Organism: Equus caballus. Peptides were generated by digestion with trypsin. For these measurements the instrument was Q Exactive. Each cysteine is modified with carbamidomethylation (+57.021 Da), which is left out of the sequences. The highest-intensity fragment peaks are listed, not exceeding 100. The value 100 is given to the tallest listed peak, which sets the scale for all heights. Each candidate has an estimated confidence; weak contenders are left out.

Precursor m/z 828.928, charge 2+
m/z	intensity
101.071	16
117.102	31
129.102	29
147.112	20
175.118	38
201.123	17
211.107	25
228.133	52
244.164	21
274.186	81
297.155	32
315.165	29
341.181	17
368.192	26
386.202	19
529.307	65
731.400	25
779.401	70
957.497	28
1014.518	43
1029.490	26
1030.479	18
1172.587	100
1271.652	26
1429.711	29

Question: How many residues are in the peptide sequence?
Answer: The peptide is 16 residues long.

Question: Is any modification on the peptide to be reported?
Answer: Nope.

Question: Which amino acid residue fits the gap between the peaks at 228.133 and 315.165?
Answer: The residue matching the gap of 87.032 is serine (S), residue mass 87.032.

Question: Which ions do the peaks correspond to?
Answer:
101.071 → imm(Q)
129.102 → y1-18
147.112 → y1
211.107 → b2-17
228.133 → b2
297.155 → b3-18
315.165 → b3
368.192 → b4-18
386.202 → b4
529.307 → y4
779.401 → y15^2+
957.497 → y8
1014.518 → y9
1172.587 → y11
1271.652 → y12
1429.711 → y14

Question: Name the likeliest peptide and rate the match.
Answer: VQSAVGTGPTTEPREK (99%)